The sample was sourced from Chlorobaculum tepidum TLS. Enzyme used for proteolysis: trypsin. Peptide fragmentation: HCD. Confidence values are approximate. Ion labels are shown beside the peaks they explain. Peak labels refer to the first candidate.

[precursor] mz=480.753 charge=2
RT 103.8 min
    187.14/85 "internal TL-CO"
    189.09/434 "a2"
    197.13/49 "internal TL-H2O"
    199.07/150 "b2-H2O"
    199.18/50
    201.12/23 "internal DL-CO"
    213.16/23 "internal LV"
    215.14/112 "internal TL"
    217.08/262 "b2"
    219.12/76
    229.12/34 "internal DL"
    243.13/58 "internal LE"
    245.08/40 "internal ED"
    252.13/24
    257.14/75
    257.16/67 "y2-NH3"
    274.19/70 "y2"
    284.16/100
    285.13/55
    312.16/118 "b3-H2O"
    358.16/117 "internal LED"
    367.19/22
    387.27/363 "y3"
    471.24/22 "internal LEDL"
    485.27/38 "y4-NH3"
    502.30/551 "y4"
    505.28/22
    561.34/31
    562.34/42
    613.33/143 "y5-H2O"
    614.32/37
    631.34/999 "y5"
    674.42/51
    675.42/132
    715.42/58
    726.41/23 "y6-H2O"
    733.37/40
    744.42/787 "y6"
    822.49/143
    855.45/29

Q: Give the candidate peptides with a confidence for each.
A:
  DTLEDLVR (99%)

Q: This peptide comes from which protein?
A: Formyltetrahydrofolate deformylase (purU, Q8KBG2), residues 249 to 256.

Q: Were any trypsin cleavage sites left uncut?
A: Missed sites: 0.